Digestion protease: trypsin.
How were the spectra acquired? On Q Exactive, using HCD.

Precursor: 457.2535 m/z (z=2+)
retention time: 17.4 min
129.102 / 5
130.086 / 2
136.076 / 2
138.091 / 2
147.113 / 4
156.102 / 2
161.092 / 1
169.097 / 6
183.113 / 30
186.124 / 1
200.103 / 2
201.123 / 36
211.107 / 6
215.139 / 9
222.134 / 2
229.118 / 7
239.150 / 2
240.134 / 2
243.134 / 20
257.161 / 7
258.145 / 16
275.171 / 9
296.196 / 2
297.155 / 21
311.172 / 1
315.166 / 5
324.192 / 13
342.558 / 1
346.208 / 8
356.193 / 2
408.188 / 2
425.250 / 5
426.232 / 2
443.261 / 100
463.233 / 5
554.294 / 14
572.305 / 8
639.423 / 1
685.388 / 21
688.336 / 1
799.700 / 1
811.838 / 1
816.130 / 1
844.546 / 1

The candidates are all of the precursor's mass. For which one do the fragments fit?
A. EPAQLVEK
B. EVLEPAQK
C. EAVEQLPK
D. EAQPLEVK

Answer: B
Matches among the b and y ions: 1 for A, 8 for B, 1 for C and 1 for D.

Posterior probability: 0.99
Matched peaks:
m/z 443.261: y4
m/z 201.123: a2
m/z 297.155: internal PAQ
m/z 685.388: y6
m/z 243.134: internal LE
m/z 258.145: y2-NH3
m/z 554.294: y5-H2O
m/z 324.192: b3-H2O
m/z 215.139: internal LE-CO
m/z 275.171: y2
m/z 346.208: y3
m/z 572.305: y5
m/z 229.118: b2
m/z 257.161: y2-H2O
m/z 211.107: b2-H2O
m/z 169.097: internal PA
m/z 129.102: y1-H2O
m/z 425.250: y4-H2O
m/z 147.113: y1
m/z 130.086: y1-NH3
m/z 222.134: y4^2+
m/z 426.232: y4-NH3
m/z 200.103: internal AQ